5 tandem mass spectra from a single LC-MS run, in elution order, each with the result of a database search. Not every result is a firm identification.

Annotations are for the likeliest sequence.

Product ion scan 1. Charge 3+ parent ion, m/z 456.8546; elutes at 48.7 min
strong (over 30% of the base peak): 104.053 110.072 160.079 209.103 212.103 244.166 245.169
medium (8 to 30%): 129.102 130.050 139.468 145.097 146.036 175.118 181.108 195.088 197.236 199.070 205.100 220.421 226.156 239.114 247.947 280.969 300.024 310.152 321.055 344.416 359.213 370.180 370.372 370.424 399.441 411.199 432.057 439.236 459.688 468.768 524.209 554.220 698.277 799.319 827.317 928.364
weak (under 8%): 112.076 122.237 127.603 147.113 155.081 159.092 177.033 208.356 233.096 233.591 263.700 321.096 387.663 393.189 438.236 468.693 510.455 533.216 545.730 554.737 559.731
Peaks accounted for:
104.053 → immonium M
110.072 → immonium H
175.118 → y(1)
205.100 → a(2)
233.096 → b(2)
310.152 → TAH internal
411.199 → TAHT internal
524.209 → y(6)-H2O 2+
533.216 → y(6) 2+
559.731 → y(7)-H2O 2+
827.317 → y(4)
928.364 → y(5)
Putative peptide: MTAHTPC(+305.07)FR (favoured, 70%)
Neutral mass: 1367.542 Da

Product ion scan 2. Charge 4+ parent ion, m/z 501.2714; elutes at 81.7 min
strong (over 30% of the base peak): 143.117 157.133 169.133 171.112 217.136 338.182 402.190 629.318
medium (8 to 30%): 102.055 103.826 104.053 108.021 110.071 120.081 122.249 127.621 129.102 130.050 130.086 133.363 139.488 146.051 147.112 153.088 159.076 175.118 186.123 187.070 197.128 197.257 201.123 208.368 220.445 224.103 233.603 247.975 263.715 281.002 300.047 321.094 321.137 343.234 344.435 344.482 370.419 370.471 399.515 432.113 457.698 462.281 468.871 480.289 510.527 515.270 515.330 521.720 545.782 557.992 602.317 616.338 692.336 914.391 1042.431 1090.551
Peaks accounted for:
104.053 → immonium M
110.071 → immonium H
129.102 → y(1)-H2O
130.086 → y(1)-NH3
147.112 → y(1)
343.234 → y(3)
402.190 → b(3)
462.281 → y(4)-H2O
480.289 → y(4)
515.270 → b(4)
545.782 → y(10) 2+
602.317 → y(11) 2+
629.318 → b(5)
1090.551 → y(10)
Putative peptide: RNMINVALNN(-17.03)GTLQHPVK (outside chance, 20%); RNMINVALN(-17.03)NGTLQHPVK (outside chance, 20%)
Neutral mass: 2001.056 Da

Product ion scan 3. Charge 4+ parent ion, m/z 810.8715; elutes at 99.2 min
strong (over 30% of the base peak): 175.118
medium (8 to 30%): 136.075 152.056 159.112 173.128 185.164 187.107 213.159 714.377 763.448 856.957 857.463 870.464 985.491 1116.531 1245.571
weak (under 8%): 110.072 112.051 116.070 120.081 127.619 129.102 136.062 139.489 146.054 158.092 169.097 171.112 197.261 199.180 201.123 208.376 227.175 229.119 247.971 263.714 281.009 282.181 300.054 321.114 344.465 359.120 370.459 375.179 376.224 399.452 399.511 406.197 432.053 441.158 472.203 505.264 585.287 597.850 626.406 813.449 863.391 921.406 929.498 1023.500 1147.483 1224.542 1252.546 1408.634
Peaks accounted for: no assignments
Putative peptide: unidentified
Neutral mass: 3239.457 Da

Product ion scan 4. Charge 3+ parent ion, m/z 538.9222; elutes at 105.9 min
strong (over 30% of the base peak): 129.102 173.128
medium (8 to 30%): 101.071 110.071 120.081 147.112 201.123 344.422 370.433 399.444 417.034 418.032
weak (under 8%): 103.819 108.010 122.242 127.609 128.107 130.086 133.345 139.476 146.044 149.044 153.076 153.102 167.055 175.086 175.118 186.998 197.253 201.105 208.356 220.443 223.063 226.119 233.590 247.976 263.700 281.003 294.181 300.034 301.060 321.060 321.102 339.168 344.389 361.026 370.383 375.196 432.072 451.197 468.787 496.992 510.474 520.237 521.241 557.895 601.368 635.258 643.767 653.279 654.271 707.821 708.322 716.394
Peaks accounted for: no assignments
Putative peptide: no peptide assigned
Neutral mass: 1613.745 Da

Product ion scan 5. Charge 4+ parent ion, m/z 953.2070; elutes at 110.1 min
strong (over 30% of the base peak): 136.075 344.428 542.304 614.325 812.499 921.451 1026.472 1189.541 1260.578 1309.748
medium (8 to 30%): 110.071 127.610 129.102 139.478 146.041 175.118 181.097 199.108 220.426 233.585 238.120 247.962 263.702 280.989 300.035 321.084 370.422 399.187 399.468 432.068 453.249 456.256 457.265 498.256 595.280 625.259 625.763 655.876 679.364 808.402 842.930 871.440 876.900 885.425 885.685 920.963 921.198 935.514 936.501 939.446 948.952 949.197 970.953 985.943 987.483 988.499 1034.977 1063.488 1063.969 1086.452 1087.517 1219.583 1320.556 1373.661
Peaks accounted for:
110.071 → immonium H
136.075 → immonium Y
175.118 → y(1)
181.097 → TP-H2O internal
199.108 → TP internal
456.256 → b(4)
542.304 → y(6)
595.280 → y(11) 2+
614.325 → b(6)
679.364 → y(7)
808.402 → y(8)
842.930 → y(16) 2+
871.440 → y(17) 2+
920.963 → y(18) 2+
939.446 → y(9)
948.952 → parent-NH3 4+
949.197 → parent-NH3 4+ M+1
987.483 → b(9)
1026.472 → y(10)
1034.977 → b(16) 2+
1063.488 → b(17) 2+
1189.541 → y(11)
1260.578 → y(12)
1373.661 → y(13)
Putative peptide: RAVEGTPFEC(+305.07)LKDAFVGPTLIAYSMEHPGAAAR (probable, 85%)
Modified residues: glutathionylation on C10
Elemental formula: C166H257N45O52S3
Precursor mass error: -0.6 ppm
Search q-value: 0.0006
Neutral mass: 3808.799 Da
Order not fixed by the main ion series: R1-E4, G5-T6, P7-E9, C10-F15, P18-L20, P28-A32

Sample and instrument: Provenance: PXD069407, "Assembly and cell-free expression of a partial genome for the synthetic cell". A multicistronic plasmid carrying several genes relevant to a synthetic cell, forming a partial minimal genome, was expressed in the recombinant PURE cell-free system. Sample conditions: material: cell-free expression reaction (PURE system); time: 16 h at 37 °C; extract: tryptic digest. Enzymatic digestion was performed using trypsin. Instrument | Q Exactive.